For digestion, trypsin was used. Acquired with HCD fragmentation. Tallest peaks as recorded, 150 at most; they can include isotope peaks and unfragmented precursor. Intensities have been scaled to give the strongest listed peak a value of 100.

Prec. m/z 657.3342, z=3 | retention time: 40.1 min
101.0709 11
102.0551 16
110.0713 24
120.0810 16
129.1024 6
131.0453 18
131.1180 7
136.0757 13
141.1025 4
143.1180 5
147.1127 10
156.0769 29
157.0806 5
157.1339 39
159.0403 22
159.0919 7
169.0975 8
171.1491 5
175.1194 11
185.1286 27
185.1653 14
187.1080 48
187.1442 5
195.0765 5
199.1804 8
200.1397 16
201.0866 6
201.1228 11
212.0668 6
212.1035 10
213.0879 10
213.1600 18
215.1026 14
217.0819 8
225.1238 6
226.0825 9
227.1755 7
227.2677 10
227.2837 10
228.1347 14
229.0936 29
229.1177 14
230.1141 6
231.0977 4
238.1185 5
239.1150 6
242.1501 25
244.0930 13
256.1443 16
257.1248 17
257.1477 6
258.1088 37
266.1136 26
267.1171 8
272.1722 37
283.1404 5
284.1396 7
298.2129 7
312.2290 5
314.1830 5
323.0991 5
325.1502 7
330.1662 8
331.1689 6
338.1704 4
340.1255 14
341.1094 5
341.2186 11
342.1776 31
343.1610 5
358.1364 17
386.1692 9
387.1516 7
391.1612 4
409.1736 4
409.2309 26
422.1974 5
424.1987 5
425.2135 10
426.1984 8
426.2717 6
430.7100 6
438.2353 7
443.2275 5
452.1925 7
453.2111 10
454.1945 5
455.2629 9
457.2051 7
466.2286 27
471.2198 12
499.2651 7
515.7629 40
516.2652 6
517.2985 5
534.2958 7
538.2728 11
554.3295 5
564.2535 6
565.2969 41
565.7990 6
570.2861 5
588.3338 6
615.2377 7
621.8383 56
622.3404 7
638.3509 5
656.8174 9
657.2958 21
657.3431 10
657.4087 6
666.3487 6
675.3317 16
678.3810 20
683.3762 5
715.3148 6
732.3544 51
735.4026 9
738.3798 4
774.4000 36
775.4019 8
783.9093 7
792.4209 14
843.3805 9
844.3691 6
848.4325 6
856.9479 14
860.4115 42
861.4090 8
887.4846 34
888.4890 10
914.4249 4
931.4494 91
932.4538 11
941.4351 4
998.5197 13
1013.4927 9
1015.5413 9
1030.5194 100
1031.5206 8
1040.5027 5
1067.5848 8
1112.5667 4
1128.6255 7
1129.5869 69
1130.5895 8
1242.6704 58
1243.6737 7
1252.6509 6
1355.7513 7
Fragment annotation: 1030.5194 y9 | 931.4494 y8 | 1129.5869 y10 | 1242.6704 y11 | 621.8383 y11^2 | 732.3544 y6 | 860.4115 y7 | 565.2969 y10^2 | 515.7629 y9^2 | 272.1722 y2 | 258.1088 b2 | 342.1776 int. NNI | 229.0936 int. NN | 466.2286 y8^2 | 409.2309 y3 | 110.0713 immonium H | 159.0403 b1 | 678.3810 y12^2 | 213.1600 int. LV | 131.0453 a1 | 358.1364 int. ENN | 257.1248 int. AQG | 675.3317 y5 | 200.1397 int. NI-CO | 102.0551 immonium E | 228.1347 int. NI | 340.1255 int. ENN-H2O | 229.1177 int. VE | 856.9479 y15^2 | 792.4209 y14^2 | 185.1653 int. LV-CO | 244.0930 int. EN | 471.2198 int. ENNI | 341.2186 int. NIL | 201.1228 int. VE-CO | 175.1194 y1 | 101.0709 immonium Q | 932.4538 y8 M+1 | 538.2728 y4 | 1013.4927 y9-NH3 | 455.2629 int. NNIL | 226.0825 int. EN-H2O | 843.3805 y7-NH3 | 735.4026 y13^2 | 1031.5206 y9 M+1 | 199.1804 int. IL-CO | 1130.5895 y10 M+1 | 861.4090 y7 M+1 | 783.9093 y14-NH3^2 | 452.1925 int. QGHE | 622.3404 y11^2 M+1 | 227.1755 int. IL | 615.2377 b5 | 1243.6737 y11 M+1 | 325.1502 int. VEN-H2O | 457.2051 int. VENN | 387.1516 b3 | 1355.7513 y12 | 230.1141 a2 | 848.4325 y15-NH3^2 | 516.2652 y9^2 M+1 | 430.7100 y7^2 | 565.7990 y10^2 M+1 | 343.1610 int. VEN | 422.1974 y7-NH3^2 | 312.2290 int. LVV | 338.1704 y5^2 | 1112.5667 y10-NH3 | 914.4249 y8-NH3
Sequence: [Carbamyl]-DVENNILVVAQGHEHPR (probable, 85%); else anything else (unlikely, 15%)
Modified residues: carbamylation on the N-terminus
Chemical formula: C83H132N28O28
Theoretical neutral mass: 1968.9766 Da
Bond coverage: 16 of 16
Precursor neutral mass: 1968.981 Da
Order not shown by the fragments: none